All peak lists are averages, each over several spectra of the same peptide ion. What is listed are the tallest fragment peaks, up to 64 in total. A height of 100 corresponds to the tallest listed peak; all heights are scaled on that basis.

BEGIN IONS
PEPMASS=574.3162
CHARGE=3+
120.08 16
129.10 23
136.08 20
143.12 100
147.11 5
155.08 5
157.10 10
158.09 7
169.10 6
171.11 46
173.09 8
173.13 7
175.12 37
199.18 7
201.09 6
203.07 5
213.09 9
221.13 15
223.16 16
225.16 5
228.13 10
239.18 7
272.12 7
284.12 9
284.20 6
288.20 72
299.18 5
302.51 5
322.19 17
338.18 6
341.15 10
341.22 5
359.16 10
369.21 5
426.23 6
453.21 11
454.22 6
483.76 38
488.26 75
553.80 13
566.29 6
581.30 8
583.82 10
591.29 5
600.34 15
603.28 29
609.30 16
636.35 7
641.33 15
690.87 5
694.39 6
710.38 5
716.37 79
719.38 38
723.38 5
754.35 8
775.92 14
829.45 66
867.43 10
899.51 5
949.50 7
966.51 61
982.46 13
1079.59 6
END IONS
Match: GLLGVDSIHIIDGQQR
Reliability: 99%
Monoisotopic mass: 1719.9268 Da | Intensity explained: 64%
Assigned peaks:
143.12: a2
716.37: y6
488.26: y4
829.45: y7
966.51: y8
171.11: b2
719.38: y13²⁺
483.76: y8²⁺
175.12: y1
603.28: y5
129.10: int. GV-CO
641.33: y11²⁺
775.92: y14²⁺
453.21: int. DSIH
359.16: int. GVDS
583.82: y10²⁺
157.10: int. GV
272.12: int. GVD
158.09: y1-NH3
338.18: int. SIH
284.20: b3
1079.59: y9
690.87: y12²⁺
203.07: int. DS
710.38: y13-H2O²⁺
341.22: b4

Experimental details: Organism of origin: Escherichia coli. Tandem mass spectra were obtained by HCD.